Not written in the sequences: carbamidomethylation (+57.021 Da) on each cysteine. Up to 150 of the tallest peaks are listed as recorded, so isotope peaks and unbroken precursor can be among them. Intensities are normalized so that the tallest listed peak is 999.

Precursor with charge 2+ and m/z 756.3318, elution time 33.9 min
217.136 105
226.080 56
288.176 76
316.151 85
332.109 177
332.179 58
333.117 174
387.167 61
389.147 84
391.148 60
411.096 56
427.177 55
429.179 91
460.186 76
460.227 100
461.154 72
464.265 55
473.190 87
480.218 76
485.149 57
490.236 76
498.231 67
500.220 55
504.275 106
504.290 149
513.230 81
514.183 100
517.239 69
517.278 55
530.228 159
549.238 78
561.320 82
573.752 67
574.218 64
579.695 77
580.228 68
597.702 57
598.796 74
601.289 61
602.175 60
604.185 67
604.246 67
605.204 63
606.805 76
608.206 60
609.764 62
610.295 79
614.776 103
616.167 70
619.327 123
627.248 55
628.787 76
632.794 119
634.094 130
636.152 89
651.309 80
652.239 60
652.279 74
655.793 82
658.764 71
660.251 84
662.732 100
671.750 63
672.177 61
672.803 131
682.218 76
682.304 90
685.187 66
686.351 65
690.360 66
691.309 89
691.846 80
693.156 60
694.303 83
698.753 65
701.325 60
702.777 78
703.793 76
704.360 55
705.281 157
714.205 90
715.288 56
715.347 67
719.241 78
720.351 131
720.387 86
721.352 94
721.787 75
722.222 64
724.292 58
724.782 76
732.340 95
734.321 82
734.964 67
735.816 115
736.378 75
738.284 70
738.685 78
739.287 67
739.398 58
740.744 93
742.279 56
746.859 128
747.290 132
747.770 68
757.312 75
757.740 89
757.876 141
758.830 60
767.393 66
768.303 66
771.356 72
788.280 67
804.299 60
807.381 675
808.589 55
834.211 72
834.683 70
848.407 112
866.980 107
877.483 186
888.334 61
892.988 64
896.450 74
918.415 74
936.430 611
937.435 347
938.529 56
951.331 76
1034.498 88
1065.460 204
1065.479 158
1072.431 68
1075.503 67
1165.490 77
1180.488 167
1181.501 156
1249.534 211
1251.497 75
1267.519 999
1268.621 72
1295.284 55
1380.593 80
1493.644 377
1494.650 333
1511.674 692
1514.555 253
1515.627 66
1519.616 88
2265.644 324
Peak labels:
mz,ion
1267.52,y11
807.38,y7
936.43,y8
937.44,y8 M+1
1249.53,y11-H2O
332.11,internal SDE
1180.49,y10
1065.48,y9
705.28,b6
1181.50,y10 M+1
720.35,y6
504.28,y4
217.14,a2
721.35,y6 M+1
429.18,b4-H2O
682.30,y12-NH3++
316.15,internal LSD
1380.59,y12
918.42,y8-H2O
601.29,y5-H2O
Call: MLSDEESTDSELR [0.99]
Chemical formula: C59H98N16O28S
Calculated mass: 1510.6457 Da
Share of listed intensity explained: 28%
Cleavages seen: 8 of 12
Order not shown by the fragments: T8-D9, S10-R13

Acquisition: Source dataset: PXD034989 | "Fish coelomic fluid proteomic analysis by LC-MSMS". The proteins underwent trypsin digestion. Instrument used: timsTOF Pro.